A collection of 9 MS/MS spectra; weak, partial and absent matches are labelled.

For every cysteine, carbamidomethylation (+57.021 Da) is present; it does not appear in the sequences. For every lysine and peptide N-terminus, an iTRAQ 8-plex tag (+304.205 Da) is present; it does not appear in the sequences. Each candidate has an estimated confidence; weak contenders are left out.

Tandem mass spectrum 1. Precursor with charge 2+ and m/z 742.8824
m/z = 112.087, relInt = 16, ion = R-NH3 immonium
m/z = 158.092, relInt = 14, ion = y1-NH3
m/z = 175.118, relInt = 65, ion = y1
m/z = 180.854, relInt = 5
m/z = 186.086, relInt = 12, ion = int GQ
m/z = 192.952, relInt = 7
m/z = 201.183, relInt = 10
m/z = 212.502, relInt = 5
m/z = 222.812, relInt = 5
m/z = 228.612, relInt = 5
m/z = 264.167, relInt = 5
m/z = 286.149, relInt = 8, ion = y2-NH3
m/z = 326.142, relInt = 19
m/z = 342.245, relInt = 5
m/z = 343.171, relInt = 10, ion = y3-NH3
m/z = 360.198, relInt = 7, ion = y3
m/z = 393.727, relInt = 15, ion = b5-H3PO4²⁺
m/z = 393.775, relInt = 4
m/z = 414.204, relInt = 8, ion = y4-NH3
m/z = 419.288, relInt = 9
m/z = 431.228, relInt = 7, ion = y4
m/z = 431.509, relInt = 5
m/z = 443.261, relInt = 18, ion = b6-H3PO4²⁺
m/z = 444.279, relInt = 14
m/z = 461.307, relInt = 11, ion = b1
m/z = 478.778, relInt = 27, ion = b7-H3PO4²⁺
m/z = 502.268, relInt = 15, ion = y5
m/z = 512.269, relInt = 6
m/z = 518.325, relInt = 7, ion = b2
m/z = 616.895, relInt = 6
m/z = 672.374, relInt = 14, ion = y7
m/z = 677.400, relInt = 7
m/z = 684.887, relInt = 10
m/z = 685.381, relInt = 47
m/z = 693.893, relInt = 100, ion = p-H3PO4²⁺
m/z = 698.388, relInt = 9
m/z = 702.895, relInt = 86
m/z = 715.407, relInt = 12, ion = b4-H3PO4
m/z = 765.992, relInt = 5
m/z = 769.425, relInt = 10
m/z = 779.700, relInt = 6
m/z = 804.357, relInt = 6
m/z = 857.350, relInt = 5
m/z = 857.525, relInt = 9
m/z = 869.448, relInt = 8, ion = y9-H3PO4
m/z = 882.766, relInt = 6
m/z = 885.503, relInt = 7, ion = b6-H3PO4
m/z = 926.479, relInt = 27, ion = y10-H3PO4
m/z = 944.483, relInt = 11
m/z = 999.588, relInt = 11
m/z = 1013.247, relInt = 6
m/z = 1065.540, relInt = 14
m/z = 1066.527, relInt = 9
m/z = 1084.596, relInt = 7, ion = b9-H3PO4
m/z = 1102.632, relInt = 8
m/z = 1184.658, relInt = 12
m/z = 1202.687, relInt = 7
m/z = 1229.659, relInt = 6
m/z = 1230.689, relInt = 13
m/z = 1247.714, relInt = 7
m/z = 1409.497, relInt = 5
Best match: RGQS[Phospho]AVAAGQR
Probability correct: 99%
Alternative assignments: nothing close
PTMs: phosphorylation on S4
Chemical formula: C50[13C]7H102N22[15N]O21P
Monoisotopic mass: 1483.7563 Da
Protein: Myosin B (C6JVY4)
Residues: 251-261

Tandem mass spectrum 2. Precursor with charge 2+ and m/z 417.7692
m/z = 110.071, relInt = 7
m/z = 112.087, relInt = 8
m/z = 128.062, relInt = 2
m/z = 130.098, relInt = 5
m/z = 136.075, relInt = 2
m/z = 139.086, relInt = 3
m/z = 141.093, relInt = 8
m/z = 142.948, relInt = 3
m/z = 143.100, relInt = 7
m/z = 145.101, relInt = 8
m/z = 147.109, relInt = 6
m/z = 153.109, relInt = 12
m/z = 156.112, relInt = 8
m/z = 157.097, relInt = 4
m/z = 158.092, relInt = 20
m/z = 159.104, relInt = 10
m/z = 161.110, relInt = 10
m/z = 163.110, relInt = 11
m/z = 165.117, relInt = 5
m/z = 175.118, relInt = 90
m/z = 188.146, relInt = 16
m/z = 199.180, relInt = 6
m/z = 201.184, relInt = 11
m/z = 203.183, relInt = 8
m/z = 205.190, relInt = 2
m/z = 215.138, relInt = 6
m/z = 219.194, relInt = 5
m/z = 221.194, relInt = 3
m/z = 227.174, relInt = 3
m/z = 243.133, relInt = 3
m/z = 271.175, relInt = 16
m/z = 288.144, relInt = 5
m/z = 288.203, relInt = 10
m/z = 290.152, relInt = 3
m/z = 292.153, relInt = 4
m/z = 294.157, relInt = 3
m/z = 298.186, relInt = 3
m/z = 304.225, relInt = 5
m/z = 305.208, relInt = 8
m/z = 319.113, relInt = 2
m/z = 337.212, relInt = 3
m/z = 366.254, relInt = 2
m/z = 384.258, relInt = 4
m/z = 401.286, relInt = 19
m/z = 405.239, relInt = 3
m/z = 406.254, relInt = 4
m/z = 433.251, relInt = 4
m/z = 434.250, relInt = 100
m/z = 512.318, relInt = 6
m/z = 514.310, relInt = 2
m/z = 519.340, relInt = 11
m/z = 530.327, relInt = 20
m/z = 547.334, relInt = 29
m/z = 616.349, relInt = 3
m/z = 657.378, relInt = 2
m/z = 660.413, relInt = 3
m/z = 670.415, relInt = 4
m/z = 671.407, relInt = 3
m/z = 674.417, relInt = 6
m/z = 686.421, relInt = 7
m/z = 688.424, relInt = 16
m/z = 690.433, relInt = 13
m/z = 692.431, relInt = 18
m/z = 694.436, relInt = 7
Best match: no confident match

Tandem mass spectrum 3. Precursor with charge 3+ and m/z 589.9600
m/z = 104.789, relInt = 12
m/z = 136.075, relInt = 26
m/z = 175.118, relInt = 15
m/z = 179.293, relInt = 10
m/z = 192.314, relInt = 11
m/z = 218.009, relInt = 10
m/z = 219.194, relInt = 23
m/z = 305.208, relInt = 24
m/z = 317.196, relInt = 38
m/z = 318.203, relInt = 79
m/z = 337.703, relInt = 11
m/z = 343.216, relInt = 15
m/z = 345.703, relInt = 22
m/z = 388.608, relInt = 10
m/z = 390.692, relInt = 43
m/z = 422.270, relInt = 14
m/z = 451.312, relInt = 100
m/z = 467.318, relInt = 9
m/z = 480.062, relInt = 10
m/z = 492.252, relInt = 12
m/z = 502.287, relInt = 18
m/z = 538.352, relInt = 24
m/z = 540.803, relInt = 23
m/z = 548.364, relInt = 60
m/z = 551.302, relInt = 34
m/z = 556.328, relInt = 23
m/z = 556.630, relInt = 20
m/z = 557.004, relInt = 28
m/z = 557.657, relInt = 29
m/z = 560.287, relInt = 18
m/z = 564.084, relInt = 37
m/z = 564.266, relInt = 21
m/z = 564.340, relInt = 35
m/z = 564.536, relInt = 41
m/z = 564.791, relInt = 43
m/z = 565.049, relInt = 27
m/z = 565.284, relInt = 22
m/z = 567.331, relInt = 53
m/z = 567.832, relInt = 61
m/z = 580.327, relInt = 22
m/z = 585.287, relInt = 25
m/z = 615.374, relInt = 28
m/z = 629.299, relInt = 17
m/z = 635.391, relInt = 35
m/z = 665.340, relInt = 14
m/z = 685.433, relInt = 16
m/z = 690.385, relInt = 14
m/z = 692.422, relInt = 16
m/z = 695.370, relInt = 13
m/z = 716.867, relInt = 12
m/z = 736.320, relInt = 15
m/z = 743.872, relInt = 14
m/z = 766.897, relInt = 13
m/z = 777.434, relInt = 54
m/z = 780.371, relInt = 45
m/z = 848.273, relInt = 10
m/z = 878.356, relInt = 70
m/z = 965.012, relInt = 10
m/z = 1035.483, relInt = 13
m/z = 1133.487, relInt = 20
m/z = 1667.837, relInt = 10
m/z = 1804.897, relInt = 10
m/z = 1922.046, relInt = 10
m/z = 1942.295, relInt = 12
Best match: no peptide assigned

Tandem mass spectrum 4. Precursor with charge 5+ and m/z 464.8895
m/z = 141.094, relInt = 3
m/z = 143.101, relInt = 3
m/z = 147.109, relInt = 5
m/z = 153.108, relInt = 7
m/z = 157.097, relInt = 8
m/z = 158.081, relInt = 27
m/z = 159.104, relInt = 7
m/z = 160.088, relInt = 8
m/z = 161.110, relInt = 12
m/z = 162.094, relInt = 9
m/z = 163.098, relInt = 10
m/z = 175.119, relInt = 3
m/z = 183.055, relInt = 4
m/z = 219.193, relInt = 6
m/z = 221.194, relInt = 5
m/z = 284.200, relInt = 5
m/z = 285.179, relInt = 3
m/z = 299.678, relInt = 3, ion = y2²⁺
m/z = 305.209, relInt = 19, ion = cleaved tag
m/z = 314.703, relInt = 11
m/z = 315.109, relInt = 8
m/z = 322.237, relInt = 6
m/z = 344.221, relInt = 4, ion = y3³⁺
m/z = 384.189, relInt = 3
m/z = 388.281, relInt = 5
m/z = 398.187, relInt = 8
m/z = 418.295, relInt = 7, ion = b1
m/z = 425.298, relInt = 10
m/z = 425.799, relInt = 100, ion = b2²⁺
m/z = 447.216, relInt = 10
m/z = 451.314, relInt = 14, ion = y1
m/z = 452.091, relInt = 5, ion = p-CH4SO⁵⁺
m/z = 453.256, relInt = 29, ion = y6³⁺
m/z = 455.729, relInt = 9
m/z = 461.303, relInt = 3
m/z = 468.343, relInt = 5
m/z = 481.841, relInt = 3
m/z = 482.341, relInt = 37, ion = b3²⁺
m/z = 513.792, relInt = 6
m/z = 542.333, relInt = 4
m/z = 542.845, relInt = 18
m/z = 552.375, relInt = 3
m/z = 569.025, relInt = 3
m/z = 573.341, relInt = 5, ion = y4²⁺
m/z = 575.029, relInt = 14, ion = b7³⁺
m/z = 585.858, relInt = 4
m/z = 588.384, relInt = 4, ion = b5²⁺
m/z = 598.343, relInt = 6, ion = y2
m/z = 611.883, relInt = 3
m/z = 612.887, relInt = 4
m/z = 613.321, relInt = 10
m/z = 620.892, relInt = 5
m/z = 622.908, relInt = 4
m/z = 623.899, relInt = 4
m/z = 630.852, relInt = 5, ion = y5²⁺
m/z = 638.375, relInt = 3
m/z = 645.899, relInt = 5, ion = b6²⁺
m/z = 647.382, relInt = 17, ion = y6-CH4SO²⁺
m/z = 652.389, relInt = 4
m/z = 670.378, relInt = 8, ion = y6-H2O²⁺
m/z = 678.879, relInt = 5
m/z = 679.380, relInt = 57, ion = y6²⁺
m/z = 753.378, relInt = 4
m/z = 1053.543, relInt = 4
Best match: IKIPDDKM[Oxidation]K
Probability correct: 95%
Alternative assignments: nothing close
PTMs: oxidation on M8
Chemical formula: C76[13C]28H182N24[15N]4O27S
Monoisotopic mass: 2319.4271 Da
Protein: Geranylgeranyl diphosphate reductase, chloroplastic (PTTT1_LOCUS1495, A0A8J9T4A5)
Residues: 123-131

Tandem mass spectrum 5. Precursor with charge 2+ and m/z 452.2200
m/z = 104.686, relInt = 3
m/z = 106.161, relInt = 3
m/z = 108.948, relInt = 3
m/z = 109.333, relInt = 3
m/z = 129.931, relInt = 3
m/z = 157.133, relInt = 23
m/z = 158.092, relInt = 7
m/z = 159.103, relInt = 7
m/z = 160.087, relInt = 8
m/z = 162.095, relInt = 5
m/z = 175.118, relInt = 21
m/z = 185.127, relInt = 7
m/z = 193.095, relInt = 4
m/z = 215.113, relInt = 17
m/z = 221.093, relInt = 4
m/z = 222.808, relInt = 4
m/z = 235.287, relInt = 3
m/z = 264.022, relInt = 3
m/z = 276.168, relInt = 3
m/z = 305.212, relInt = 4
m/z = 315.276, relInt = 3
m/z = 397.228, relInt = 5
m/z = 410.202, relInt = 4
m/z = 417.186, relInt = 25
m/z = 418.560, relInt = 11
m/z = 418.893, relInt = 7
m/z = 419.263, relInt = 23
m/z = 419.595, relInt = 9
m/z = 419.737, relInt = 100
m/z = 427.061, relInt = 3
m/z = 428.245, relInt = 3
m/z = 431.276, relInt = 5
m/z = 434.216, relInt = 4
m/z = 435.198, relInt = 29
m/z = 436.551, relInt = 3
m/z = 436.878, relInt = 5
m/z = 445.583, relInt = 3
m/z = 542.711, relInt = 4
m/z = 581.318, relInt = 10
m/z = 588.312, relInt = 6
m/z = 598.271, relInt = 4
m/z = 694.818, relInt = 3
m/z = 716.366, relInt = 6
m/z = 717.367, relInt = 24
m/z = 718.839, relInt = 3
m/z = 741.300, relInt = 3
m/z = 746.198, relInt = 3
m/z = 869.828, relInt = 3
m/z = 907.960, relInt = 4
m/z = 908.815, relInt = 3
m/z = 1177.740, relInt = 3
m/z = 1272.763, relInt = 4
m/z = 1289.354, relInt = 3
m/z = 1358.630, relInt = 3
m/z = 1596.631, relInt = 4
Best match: not identified

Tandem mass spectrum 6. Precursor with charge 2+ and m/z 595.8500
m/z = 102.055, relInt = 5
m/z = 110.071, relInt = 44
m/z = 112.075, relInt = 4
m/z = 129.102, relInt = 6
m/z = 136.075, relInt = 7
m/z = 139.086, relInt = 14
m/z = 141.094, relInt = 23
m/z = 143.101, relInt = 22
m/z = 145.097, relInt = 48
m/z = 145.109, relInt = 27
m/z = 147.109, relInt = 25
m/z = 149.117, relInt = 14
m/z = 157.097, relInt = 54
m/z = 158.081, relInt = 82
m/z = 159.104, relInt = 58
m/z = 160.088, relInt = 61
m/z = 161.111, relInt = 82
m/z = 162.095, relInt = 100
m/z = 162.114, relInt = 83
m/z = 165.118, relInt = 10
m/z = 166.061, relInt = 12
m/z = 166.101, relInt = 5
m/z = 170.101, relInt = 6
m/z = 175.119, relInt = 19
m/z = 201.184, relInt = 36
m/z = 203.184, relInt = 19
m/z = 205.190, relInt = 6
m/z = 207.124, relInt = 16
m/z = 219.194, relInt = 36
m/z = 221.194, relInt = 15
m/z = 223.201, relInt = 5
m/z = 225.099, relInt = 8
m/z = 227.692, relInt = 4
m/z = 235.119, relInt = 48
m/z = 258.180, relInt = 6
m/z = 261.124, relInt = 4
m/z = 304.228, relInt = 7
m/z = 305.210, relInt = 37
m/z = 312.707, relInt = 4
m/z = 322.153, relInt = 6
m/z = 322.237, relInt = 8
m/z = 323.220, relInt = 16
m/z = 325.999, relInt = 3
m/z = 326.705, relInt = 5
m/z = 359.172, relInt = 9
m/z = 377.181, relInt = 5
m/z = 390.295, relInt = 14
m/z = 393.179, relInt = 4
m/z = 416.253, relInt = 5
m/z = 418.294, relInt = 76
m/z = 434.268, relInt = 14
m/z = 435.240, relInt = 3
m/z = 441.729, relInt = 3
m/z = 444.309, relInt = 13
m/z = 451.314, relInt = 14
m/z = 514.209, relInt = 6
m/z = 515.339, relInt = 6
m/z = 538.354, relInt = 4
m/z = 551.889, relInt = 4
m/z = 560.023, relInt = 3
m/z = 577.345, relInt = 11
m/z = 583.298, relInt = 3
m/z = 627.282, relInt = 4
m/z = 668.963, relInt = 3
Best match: not identified

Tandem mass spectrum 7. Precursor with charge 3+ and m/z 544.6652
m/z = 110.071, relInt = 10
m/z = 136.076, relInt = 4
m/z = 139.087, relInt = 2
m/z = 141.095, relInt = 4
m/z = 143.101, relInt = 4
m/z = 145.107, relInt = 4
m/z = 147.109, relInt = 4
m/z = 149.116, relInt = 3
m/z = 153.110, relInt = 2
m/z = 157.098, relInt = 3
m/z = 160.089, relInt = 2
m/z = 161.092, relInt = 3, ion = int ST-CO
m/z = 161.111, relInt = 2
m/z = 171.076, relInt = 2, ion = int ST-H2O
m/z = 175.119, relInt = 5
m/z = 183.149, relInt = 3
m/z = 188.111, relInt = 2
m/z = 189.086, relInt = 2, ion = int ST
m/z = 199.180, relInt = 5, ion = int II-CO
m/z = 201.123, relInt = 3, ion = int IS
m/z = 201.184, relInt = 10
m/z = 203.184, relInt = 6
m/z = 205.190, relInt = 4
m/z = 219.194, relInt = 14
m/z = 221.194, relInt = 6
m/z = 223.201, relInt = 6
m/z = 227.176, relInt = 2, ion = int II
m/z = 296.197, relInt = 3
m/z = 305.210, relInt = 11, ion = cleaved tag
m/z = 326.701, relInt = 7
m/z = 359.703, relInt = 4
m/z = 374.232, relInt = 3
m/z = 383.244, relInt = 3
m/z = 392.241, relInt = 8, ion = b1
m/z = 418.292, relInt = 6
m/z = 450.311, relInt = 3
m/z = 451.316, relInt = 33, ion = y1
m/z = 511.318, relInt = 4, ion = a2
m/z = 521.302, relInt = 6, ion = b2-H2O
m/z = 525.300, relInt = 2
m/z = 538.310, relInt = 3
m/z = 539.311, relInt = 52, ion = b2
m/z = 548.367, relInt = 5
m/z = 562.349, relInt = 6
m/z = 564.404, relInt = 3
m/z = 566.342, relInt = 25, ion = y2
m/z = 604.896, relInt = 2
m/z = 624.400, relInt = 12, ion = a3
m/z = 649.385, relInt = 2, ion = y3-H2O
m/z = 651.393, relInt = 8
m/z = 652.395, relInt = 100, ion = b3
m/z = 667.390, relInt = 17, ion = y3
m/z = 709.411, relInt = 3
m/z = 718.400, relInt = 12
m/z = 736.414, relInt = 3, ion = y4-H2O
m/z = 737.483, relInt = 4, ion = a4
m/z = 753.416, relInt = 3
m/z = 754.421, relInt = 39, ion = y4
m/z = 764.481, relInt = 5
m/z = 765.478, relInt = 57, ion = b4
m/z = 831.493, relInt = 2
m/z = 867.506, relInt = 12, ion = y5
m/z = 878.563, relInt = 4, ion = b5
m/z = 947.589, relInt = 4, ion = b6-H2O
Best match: SFIIISTDK
Probability correct: 99%
Alternative assignments: nothing close
PTMs: only the fixed ones
Chemical formula: C61[13C]14H126N16[15N]2O21
Monoisotopic mass: 1630.9755 Da
Protein: Ribosomal protein S8 (rps8, F1DGN4)
Residues: 95-103

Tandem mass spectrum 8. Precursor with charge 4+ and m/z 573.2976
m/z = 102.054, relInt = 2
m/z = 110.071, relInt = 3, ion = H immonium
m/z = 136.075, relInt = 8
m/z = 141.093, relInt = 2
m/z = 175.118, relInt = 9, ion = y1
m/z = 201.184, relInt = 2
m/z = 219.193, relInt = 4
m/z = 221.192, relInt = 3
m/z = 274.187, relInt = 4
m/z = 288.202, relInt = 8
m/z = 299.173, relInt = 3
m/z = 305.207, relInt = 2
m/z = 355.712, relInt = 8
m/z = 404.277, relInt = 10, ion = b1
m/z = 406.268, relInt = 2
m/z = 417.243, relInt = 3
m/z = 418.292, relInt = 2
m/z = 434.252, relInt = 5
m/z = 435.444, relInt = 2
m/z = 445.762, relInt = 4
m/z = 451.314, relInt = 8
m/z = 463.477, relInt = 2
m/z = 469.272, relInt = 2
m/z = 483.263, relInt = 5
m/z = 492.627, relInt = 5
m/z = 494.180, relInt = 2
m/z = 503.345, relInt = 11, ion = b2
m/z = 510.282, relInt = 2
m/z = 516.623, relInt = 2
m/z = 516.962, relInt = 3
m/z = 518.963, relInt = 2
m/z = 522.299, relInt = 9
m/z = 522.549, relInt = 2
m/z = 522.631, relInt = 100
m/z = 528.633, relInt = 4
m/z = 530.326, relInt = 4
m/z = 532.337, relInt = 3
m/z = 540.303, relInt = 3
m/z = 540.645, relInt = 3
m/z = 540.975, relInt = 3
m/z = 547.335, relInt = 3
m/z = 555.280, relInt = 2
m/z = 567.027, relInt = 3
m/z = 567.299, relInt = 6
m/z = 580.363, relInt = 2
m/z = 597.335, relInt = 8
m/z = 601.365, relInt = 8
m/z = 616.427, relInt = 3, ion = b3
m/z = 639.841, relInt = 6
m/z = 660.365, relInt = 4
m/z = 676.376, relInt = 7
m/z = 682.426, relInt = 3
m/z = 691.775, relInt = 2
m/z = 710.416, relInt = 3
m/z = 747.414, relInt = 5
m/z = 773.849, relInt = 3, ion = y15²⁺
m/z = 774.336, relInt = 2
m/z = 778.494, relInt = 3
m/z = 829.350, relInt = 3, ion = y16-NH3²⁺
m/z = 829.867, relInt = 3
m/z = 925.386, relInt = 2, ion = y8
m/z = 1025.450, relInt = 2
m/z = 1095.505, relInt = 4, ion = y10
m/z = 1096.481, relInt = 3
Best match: VVLQDGAAHAVDSSDQAFR
Probability correct: 70%
Alternative assignments: nothing close

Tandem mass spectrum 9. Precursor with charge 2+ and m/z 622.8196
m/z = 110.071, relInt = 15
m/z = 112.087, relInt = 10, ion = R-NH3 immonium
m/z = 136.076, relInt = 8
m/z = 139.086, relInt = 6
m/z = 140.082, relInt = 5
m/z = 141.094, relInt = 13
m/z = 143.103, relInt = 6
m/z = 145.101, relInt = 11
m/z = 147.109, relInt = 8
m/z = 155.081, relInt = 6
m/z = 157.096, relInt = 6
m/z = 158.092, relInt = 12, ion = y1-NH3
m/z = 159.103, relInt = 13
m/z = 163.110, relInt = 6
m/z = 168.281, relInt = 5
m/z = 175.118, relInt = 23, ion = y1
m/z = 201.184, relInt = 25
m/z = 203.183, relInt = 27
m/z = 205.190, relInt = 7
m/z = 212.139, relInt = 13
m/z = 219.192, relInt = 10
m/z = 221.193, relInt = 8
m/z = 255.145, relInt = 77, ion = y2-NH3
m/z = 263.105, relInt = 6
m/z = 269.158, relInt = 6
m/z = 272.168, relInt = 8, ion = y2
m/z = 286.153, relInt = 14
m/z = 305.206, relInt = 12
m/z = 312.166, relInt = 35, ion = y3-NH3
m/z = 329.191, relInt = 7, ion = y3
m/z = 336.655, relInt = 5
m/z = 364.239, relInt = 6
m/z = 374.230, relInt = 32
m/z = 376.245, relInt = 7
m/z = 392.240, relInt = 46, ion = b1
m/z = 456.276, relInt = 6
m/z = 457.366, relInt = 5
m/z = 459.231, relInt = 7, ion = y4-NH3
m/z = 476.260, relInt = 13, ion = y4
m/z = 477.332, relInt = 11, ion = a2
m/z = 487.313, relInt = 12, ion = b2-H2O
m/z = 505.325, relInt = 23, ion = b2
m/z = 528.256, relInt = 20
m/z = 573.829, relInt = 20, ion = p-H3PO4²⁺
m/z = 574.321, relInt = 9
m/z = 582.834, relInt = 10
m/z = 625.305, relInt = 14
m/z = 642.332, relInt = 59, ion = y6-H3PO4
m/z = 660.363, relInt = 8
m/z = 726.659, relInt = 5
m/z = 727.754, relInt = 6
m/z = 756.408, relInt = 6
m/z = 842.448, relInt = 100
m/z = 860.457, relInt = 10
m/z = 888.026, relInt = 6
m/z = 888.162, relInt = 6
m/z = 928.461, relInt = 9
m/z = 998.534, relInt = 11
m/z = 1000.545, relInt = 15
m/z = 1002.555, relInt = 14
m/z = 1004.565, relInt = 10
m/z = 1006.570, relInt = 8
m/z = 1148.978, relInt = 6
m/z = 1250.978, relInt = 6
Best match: SLPS[Phospho]FGPR
Probability correct: 90%
Alternative assignments: nothing close
PTMs: phosphorylation on S4
Chemical formula: C46[13C]7H86N14[15N]O17P
Monoisotopic mass: 1243.6269 Da
Protein: RING-type domain-containing protein (PHATRDRAFT_43132, B7FQR0)
Residues: 531-538

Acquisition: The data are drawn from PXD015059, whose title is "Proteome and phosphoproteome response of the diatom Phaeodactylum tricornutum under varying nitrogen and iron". The sample originates from Phaeodactylum tricornutum. Proteolysis was carried out with trypsin. What were the spectra measured on? LTQ Orbitrap Velos.